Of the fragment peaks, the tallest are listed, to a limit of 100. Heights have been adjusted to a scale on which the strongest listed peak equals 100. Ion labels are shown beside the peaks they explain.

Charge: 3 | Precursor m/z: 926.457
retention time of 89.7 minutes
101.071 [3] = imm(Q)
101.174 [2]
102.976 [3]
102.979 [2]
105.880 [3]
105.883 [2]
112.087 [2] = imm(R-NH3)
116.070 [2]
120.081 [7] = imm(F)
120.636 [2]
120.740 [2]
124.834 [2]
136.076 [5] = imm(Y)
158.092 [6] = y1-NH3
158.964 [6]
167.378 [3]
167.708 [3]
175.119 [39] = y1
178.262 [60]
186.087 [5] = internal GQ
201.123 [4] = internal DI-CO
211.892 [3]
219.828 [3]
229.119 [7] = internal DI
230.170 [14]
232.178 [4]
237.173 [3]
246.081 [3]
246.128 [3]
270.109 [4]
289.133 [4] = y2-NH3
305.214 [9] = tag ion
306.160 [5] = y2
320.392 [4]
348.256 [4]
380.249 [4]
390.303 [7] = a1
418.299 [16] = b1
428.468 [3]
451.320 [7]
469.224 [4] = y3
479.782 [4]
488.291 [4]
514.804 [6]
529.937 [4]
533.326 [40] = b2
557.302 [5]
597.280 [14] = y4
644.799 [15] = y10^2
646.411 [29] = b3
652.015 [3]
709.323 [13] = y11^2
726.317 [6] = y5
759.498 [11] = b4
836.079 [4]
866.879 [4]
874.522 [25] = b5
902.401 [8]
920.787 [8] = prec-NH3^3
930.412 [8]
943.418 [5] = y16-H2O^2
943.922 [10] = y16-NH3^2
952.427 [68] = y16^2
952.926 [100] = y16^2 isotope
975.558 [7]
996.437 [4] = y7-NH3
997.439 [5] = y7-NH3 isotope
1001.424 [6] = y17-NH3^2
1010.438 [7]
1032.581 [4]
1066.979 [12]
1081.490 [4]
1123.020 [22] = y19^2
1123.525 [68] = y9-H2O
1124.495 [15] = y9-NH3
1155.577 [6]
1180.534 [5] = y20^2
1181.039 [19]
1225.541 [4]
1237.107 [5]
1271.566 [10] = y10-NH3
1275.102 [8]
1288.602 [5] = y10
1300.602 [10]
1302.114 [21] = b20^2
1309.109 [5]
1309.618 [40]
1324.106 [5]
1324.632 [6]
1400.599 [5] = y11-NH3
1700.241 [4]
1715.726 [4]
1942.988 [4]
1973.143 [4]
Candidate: [TMTpro]-LDILDTAGQEEFGAMREQYMR (0.99)
Modifications: a TMTpro tag on the N-terminus; Elemental formula: C113[13C]7H190N30[15N]2O39S2; Calculated monoisotopic mass: 2776.3485 Da; Explained intensity: 64%

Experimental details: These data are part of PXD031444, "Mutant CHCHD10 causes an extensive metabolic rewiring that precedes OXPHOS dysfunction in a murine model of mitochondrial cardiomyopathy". Sample from Mus musculus. Enzyme used for proteolysis: trypsin. Which instrument and fragmentation? Orbitrap Fusion Lumos and HCD.